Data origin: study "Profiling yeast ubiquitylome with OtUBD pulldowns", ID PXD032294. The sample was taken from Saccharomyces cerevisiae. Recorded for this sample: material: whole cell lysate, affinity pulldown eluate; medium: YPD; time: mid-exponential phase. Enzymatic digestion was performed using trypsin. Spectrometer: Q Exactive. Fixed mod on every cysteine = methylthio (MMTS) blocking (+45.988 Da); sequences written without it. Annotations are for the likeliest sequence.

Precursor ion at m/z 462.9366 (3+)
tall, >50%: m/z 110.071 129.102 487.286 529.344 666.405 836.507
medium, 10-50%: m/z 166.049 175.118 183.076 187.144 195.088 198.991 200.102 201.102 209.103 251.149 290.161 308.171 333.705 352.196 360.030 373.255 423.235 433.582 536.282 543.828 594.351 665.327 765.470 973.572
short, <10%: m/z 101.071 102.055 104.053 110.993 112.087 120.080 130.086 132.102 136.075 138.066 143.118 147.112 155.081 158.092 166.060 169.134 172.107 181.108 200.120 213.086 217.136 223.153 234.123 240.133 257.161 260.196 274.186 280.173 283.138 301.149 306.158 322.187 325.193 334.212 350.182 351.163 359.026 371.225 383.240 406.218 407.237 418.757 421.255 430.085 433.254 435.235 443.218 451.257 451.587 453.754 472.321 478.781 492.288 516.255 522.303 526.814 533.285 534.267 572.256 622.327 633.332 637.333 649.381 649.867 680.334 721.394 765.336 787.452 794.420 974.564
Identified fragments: 175.118 is y1 | 274.186 is y2 | 373.255 is y3 | 472.321 is y4 | 529.344 is y5 | 666.405 is y6 | 333.705 is y6++ | 765.470 is y7 | 383.240 is y7++ | 836.507 is y8 | 418.757 is y8++ | 973.572 is y9 | 487.286 is y9++ | 543.828 is y10++ | 594.351 is y11++ | 200.102 is b2 | 301.149 is b3 | 622.327 is b6 | 721.394 is b7 | 158.092 is y1-NH3 | 257.161 is y2-NH3 | 649.381 is y6-NH3 | 325.193 is y6-NH3++ | 649.867 is y12-NH3++ | 183.076 is b2-NH3 | 283.138 is b3-H2O | 533.285 is b5-H2O | 534.267 is b5-NH3 | 352.196 is b7-H2O++ | 172.107 is a2 | 181.108 is internal HA-CO | 195.088 is internal HG | 209.103 is internal HA | 223.153 is internal LH-CO | 251.149 is internal LH | 308.171 is internal HAV | 322.187 is internal LHA | 421.255 is internal LHAV | 423.235 is internal TLHA | 101.071 is Imm-Q | 110.071 is Imm-H | 112.087 is Imm-R-NH3
Proposed peptides:
1) AQTLHAVHGVVVR	99%
Calculated monoisotopic mass: 1385.7892 Da | Precursor mass error: -0.9 ppm | Cleavages seen: 11 of 12 | Protein match: Uncharacterized membrane protein YDR090C (YDR090C, Q03193) | Observed mass: 1385.788 Da